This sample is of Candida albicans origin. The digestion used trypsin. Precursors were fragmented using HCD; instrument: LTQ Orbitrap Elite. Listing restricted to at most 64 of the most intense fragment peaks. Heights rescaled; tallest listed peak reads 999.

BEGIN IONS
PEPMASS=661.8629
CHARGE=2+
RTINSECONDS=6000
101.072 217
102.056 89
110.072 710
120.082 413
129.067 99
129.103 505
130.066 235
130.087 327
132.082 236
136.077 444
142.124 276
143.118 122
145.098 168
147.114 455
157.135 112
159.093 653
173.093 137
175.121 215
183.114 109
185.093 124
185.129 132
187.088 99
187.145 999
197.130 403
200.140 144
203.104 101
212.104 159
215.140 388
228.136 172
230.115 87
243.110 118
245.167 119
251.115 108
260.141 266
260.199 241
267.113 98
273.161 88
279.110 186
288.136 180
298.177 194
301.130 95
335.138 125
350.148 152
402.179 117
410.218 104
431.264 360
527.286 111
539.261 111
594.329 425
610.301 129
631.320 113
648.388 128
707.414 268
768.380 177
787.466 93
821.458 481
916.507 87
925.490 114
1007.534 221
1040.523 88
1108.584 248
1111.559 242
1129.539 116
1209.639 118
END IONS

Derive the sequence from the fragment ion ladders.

Precursor at m/z 661.8629 and 2+, hence neutral mass 1321.711 Da.

y series, C-terminal end first, starting from the mass of water plus a proton (19.018):
y1 147.114: +128.096 = K
y2 260.199: +113.085 = L/I
y4 431.264: +171.065 = a gap consistent with G + N
y5 594.329: +163.065 = Y
y6 707.414: +113.085 = L/I
y7 821.458: +114.044 = N
y8 1007.534: +186.076 = W
y9 1108.584: +101.050 = T
y10 1209.639: +101.055 = T
What remains between the final y ion and the whole peptide (MH+)? 113.08 = L/I

That gives LTTWNLY(171.065 Da)LK; these steps do not settle the rest. L is written for L/I.

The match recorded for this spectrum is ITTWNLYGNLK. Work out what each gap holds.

Gap 171.065 -> GN (171.064)
Total: 1321.703 Da calculated, 1321.711 Da from the precursor.

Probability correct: 99%
Fragment matches: 129.103 y1-H2O; 130.087 y1-NH3; 136.077 imm Y; 147.114 y1; 159.093 imm W; 185.093 internal-TT-H2O; 187.145 a2; 197.130 b2-H2O; 200.140 internal-NL-CO; 203.104 internal-TT; 215.140 b2; 228.136 internal-NL; 260.141 internal-TW-CO; 260.199 y2; 288.136 internal-TW; 298.177 b3-H2O; 301.130 internal-WN; 335.138 internal-YGN; 402.179 internal-TWN; 431.264 y4; 594.329 y5; 707.414 y6; 821.458 y7; 1007.534 y8; 1108.584 y9; 1209.639 y10